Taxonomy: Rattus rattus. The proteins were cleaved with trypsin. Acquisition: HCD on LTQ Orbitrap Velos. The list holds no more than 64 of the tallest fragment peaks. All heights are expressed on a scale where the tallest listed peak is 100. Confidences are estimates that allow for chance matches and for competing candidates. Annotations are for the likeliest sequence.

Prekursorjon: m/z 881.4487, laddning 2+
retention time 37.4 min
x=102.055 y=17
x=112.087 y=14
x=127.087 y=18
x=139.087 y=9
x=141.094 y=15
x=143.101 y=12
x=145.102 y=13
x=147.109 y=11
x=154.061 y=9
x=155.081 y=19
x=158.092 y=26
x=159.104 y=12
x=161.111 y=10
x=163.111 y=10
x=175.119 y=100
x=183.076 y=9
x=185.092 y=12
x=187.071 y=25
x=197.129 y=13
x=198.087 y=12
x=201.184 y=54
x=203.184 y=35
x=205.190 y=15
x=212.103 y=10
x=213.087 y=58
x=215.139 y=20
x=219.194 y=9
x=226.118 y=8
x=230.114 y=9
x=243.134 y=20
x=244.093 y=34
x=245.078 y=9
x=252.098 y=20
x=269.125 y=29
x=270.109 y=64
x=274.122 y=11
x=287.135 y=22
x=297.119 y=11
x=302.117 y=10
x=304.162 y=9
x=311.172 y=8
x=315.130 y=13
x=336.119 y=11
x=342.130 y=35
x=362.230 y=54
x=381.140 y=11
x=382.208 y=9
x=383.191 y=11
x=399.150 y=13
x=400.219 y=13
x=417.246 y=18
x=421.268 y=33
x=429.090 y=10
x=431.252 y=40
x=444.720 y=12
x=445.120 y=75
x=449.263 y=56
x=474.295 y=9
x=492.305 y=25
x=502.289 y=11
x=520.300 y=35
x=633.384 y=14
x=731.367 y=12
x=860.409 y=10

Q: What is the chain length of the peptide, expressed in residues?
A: 15 residues.

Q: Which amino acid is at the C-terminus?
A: Arginine (R).

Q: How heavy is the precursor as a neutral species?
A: That works out to 1760.883 Da: (m/z − 1.00728) × 2.

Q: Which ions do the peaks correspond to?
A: 175.119 -> y1+ +R, 304.162 -> y2+ +E, 417.246 -> y3+ +L, 731.367 -> y7+, 860.409 -> y8+ +E, 362.230 -> b1+ +[iTRAQ8plex]-G, 449.263 -> b2+ +S, 520.300 -> b3+ +A, 633.384 -> b4+ +L, 158.092 -> y1-NH3+, 287.135 -> y2-NH3+, 400.219 -> y3-NH3+, 431.252 -> b2-H2O+, 502.289 -> b3-H2O+, 421.268 -> a2+, 492.305 -> a3+, 244.093 -> internal GGE, 270.109 -> internal GPD, 315.130 -> internal EAGG, 342.130 -> internal PDE, 383.191 -> internal LGPD, 399.150 -> internal GPDE, 102.055 -> imm(E), 112.087 -> imm(R-NH3)

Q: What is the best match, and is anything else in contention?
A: [iTRAQ8plex]-GSALGPDEAGGELER (prob. 99%)